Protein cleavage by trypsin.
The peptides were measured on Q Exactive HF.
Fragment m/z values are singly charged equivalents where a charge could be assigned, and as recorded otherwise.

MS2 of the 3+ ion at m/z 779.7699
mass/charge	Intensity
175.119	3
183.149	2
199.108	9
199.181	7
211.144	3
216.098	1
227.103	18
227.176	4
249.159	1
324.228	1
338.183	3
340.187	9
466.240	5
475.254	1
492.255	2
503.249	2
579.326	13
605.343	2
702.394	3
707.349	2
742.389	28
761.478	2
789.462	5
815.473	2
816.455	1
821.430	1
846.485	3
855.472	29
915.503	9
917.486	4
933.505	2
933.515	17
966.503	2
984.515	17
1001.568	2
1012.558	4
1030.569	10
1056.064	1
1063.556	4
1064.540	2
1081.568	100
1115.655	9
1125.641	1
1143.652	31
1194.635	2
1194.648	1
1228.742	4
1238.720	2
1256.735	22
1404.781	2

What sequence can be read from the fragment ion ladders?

In neutral form, the 3+ precursor at m/z 779.7699 has a mass of 2336.288 Da.

We read the y series from the C-terminus, starting from water plus a proton (19.018):
y1 175.119: +156.101 = R
y2 338.183: +163.064 = Y
y3 466.240: +128.057 = Q
y4 579.326: +113.086 = L/I
y5 742.389: +163.063 = Y
y6 855.472: +113.083 = L/I
y7 984.515: +129.043 = E
y8 1081.568: +97.053 = P
y9 1194.648: +113.080 = L/I
y11 1404.781: +210.133 = a gap that could be L/I + P
Step from the final y ion to the whole peptide (MH+): 932.51 = a stretch of undetermined residues

b fragments, read from the N-terminus, starting with one proton (1.007):
b2 227.176: +226.169 = a gap consistent with L/I + L/I
b 789.462: +562.286 = a stretch of undetermined residues
b 846.485: +57.023 = G
b 933.515: +87.030 = S
b 1030.569: +97.054 = P
b 1143.652: +113.083 = L/I
b 1256.735: +113.083 = L/I

Result: <gap 226.169><gap 562.286>GSPLLPELYLQYR, incomplete where a mass is shown. L = Leu or Ile.

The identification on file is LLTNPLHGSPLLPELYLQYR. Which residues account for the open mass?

226.169: LL, 226.168 by calculation
562.286: TNPLH, 562.286 by calculation
Whole peptide: calculated 2336.289 Da, measured 2336.288.

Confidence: very high
Fragment assignments: y1 at 175.119, internal PL-CO at 183.149, internal PE-CO at 199.108, a2 at 199.181, internal PL at 211.144, internal TN at 216.098, internal PE at 227.103, b2 at 227.176, internal PLL at 324.228, y2 at 338.183, internal LPE at 340.187, y3 at 466.240, internal PLHGS at 492.255, internal PELY at 503.249, y4 at 579.326, y5 at 742.389, b7 at 789.462, b8 at 846.485, y6 at 855.472, b9-H2O at 915.503, b9 at 933.515, y7-H2O at 966.503, y7 at 984.515, b10-H2O at 1012.558, b10 at 1030.569, y18^2 at 1056.064, y8-H2O at 1063.556, y8-NH3 at 1064.540, y8 at 1081.568, a11 at 1115.655, b11-H2O at 1125.641, b11 at 1143.652, y9 at 1194.648, a12 at 1228.742, b12-H2O at 1238.720, b12 at 1256.735, y11 at 1404.781